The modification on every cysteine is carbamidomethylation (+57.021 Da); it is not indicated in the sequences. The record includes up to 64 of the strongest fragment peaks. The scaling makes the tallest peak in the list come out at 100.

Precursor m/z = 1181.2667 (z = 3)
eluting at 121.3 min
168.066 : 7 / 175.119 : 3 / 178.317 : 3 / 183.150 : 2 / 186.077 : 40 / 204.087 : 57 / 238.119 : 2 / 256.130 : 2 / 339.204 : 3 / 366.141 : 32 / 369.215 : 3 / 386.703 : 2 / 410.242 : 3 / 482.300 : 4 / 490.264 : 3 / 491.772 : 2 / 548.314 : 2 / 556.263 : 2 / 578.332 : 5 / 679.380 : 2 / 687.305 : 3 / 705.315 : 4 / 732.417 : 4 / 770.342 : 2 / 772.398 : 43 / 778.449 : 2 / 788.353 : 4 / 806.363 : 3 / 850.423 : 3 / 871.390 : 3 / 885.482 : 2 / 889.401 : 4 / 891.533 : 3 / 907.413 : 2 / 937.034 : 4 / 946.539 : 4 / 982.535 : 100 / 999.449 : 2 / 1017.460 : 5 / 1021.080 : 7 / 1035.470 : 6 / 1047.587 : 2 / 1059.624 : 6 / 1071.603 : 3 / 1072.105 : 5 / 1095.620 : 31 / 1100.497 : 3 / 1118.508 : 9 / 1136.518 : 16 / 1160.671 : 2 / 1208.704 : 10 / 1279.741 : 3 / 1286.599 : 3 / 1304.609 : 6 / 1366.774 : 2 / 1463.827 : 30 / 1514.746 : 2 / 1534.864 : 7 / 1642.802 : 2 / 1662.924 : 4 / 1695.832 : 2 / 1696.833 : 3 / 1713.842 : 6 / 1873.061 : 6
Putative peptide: no confident match
Neutral mass: 3540.778 Da

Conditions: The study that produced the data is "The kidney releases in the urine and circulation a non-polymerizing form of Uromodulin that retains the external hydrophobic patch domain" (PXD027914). Origin (species): Homo sapiens. The sample: method: Orbitrap Fusion Lumos, trypsin digest, EThcD. The peptides come from proteins digested with trypsin. Peptides were fragmented with HCD.